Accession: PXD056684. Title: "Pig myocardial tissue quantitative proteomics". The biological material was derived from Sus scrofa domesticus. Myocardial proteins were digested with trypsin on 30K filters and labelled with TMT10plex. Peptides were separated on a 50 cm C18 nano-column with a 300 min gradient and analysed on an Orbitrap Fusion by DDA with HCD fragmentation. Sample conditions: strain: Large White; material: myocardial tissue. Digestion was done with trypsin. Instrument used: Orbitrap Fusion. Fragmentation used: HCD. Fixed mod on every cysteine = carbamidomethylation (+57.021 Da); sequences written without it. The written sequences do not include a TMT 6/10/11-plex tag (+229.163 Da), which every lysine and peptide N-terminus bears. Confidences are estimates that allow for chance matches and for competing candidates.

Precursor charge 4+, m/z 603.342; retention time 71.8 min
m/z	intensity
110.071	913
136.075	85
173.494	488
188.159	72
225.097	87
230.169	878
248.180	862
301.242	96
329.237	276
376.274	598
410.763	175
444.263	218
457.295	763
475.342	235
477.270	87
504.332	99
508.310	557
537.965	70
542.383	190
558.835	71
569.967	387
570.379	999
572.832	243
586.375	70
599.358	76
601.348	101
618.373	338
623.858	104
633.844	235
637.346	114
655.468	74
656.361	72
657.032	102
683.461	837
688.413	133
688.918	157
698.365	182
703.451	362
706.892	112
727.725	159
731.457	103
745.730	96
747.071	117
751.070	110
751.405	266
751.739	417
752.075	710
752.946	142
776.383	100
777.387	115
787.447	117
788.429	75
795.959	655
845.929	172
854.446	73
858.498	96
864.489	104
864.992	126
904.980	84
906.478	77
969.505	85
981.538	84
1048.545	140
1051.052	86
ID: VDKVDEERYDVEVK
Conf.: secure
Also possible: none
Calculated mass: 2409.3360 Da
Explained intensity: 32%
Order not shown by the fragments: K3-D5, Y9-D10, V11-E12
Peak labels:
110.071	913	?
136.075	85	immonium Y
173.494	488	?
188.159	72	?
225.097	87	?
230.169	878	whole tag
248.180	862	?
301.242	96	a1
329.237	276	b1
376.274	598	y1
410.763	175	?
444.263	218	b2
457.295	763	?
475.342	235	y2
477.270	87	b8(3+)
504.332	99	?
508.310	557	b5(2+)
537.965	70	?
542.383	190	?
558.835	71	?
569.967	387	b10(3+)
570.379	999	?
572.832	243	b6(2+)
586.375	70	y3-H2O
599.358	76	?
601.348	101	?
618.373	338	?
623.858	104	?
633.844	235	y8(2+)
637.346	114	b7(2+)
655.468	74	?
656.361	72	y12(3+)
657.032	102	?
683.461	837	?
688.413	133	?
688.918	157	?
698.365	182	y9(2+)
703.451	362	y4
706.892	112	b8-NH3(2+)
727.725	159	?
731.457	103	?
745.730	96	?
747.071	117	?
751.070	110	?
751.405	266	?
751.739	417	?
752.075	710	?
752.946	142	?
776.383	100	?
777.387	115	?
787.447	117	?
788.429	75	?
795.959	655	?
845.929	172	b10-NH3(2+)
854.446	73	b10(2+)
858.498	96	?
864.489	104	?
864.992	126	?
904.980	84	?
906.478	77	?
969.505	85	?
981.538	84	y6
1048.545	140	?
1051.052	86	?